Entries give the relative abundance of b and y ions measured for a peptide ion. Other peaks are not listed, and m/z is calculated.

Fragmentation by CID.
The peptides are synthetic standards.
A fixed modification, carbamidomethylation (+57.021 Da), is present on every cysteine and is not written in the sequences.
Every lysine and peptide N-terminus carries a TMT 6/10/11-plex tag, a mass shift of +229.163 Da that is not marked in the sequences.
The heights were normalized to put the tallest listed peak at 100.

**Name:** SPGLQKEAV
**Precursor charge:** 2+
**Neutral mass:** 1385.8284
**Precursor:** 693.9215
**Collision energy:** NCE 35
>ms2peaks
x=1070.6407 y=100 y8
x=599.8635 y=79 b7++
x=635.3820 y=74 b8++
x=535.3422 y=45 b6++
x=317.2022 y=40 b1
x=675.4238 y=29 y4
x=803.4824 y=9 y5
x=584.3605 y=7 b4
x=318.1660 y=6 y3
x=712.4191 y=6 b5
x=916.5665 y=6 y6
x=973.5880 y=6 y7
x=471.2765 y=5 b3
x=1069.6770 y=5 b6
x=487.2976 y=1 y7++

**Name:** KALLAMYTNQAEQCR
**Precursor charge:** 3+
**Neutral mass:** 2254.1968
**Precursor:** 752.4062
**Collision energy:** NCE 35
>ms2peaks
x=478.3389 y=100 b5++
x=543.8591 y=86 b6++
x=658.4652 y=69 b2
x=675.9146 y=53 b8++
x=442.8203 y=49 b4++
x=386.2783 y=38 b3++
x=1006.4371 y=37 y8
x=625.3907 y=35 b7++
x=796.9654 y=32 b10++
x=663.2879 y=30 y5
x=732.9361 y=30 b9++
x=897.0052 y=30 b12++
x=905.3894 y=30 y7
x=1169.5004 y=21 y9
x=832.4839 y=20 b11++
x=1041.0498 y=19 b14++
x=329.7362 y=18 b2++
x=686.2927 y=16 y11++
x=955.6705 y=15 b5
x=463.2082 y=14 y3
x=592.2508 y=14 y4
x=1086.7109 y=13 b6
x=791.3464 y=12 y6
x=1300.5409 y=12 y10
x=587.4281 y=10 b1
x=884.6334 y=9 b4
x=1371.5780 y=9 y11
x=771.5493 y=7 b3
x=1249.7743 y=7 b7
x=294.2177 y=6 b1++
x=585.2538 y=6 y9++
x=961.0345 y=6 b13++
x=1484.6621 y=5 y12
x=335.1496 y=4 y2
x=1350.8219 y=4 b8
x=503.7222 y=3 y8++
x=799.3767 y=3 y13++
x=650.7741 y=2 y10++
x=1464.8649 y=2 b9
x=453.1983 y=1 y7++
x=834.8953 y=1 y14++
x=1597.7461 y=1 y13

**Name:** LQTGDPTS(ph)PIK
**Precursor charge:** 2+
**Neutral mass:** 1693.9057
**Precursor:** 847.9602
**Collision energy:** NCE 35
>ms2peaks
x=744.4089 y=100 b5
x=753.4109 y=100 y4
x=376.2757 y=49 y1
x=586.4125 y=46 y3
x=951.5114 y=28 y6
x=562.2835 y=8 y8++
x=471.3128 y=7 b2
x=489.3598 y=7 y2
x=854.4586 y=7 y5
x=572.3605 y=6 b3
x=1319.6445 y=5 b10
x=343.2543 y=3 b1
x=629.3820 y=3 b4
x=1109.5077 y=2 b8
x=1123.5598 y=2 y8
x=1206.5605 y=1 b9
x=1224.6074 y=1 y9
x=1352.6660 y=1 y10

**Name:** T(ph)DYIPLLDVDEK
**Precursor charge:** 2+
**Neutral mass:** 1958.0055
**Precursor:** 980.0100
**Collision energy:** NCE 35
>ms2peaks
x=1157.6615 y=100 y8
x=802.3586 y=55 b4
x=505.3183 y=27 y2
x=719.4137 y=24 y4
x=947.5247 y=22 y6
x=1433.8090 y=20 y10
x=689.2745 y=16 b3
x=526.2112 y=14 b2
x=834.4406 y=13 y5
x=1270.7456 y=13 y9
x=376.2757 y=11 y1
x=1240.6064 y=9 b8
x=1454.7018 y=9 b10
x=1548.8358 y=9 y11
x=774.9216 y=7 y11++
x=620.3453 y=6 y3
x=1060.6088 y=6 y7
x=411.1842 y=5 b1
x=899.4113 y=5 b5
x=1125.5795 y=5 b7
x=1012.4954 y=4 b6
x=1339.6748 y=2 b9
x=1583.7444 y=2 b11
x=579.3344 y=1 y8++

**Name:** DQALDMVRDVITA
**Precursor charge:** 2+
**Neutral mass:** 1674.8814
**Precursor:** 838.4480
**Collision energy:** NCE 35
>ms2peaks
x=772.4039 y=100 b5
x=743.4003 y=66 b11++
x=904.4921 y=66 y8
x=637.3240 y=62 b9++
x=686.8583 y=42 b10++
x=793.9241 y=31 b12++
x=773.4516 y=21 y7
x=345.1971 y=17 b1
x=903.4443 y=15 b6
x=544.2928 y=14 b3
x=657.3769 y=13 b4
x=579.8105 y=11 b8++
x=1019.5190 y=11 y9
x=473.2557 y=9 b2
x=674.3832 y=9 y6
x=1002.5128 y=9 b7
x=1132.6030 y=8 y10
x=1203.6401 y=8 y11
x=1331.6987 y=8 y12
x=510.2632 y=5 y9++
x=387.2294 y=3 y7++
x=666.3530 y=3 y12++
x=1372.7092 y=3 b10
x=566.8052 y=2 y10++
x=602.3237 y=2 y11++
x=1273.6407 y=2 b9
x=1485.7933 y=2 b11